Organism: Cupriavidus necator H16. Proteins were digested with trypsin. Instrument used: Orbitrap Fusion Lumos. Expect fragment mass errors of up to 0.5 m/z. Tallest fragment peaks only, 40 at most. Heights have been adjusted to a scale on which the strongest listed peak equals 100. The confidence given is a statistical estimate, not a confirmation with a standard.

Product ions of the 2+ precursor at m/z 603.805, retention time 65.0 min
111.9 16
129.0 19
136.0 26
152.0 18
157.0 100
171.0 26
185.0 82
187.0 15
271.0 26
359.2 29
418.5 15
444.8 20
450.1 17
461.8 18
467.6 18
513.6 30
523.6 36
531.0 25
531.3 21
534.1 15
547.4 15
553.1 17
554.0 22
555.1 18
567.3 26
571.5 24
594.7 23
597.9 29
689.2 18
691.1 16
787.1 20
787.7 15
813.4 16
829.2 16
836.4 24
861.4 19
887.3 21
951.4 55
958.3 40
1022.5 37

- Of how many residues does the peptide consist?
  Peptide length = 12 residues.

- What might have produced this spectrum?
  #1 ALADM(ox)ASGDVLK [0.99]

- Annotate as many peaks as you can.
  y(3) (359.2) | y(5) (531.3) | y(8) (836.4) | y(9) (951.4) | y(10) (1022.5) | b(2) (185.0) | y(1)-H2O (129.0) | a(2) (157.0) | parent-H2O++ (594.7)

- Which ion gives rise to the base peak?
  The signal at m/z 157.0 is annotated a(2): the first 2 residues (AL), charge 1+, minus CO.

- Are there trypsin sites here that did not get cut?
  The peptide contains none.